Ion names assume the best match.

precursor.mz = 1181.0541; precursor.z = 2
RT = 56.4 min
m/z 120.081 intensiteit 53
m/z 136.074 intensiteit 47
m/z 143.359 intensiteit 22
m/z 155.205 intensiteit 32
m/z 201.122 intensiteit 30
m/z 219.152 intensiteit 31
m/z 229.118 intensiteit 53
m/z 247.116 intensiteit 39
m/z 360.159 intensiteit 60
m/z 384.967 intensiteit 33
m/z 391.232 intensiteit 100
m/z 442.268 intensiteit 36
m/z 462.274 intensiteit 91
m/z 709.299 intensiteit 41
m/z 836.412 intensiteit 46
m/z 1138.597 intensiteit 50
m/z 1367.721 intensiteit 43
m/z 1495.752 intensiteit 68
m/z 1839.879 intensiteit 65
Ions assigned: 391.232 = y3 +PFK | 462.274 = y4 +A | 1138.597 = y10 | 229.118 = b2 +ID | 360.159 = b3 +M | 709.299 = b6 +YAD | 201.122 = a2 | 120.081 = Imm-F | 136.074 = Imm-Y
Likeliest peptide: IDMYADGTQDLMMMIAVAPFK
Confidence: very likely, 90%
Modified residues: none; Monoisotopic mass: 2360.0925 Da; Precursor error: +0.5 ppm; Share of listed intensity explained: 56%; Backbone bonds with an ion: 6 of 20; Protein's organism: Mus musculus; Stretches of unproven order: I1-D2, Y4-D6, G7-L11, M12-V17, P19-K21

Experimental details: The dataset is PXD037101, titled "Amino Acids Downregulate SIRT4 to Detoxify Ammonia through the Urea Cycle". Species: Mus musculus. Conditions of this sample: material: liver; extract: carbamyl-lysine peptide immunoenrichment. The digestion used trypsin. Data were collected with HCD fragmentation on Orbitrap Fusion Lumos.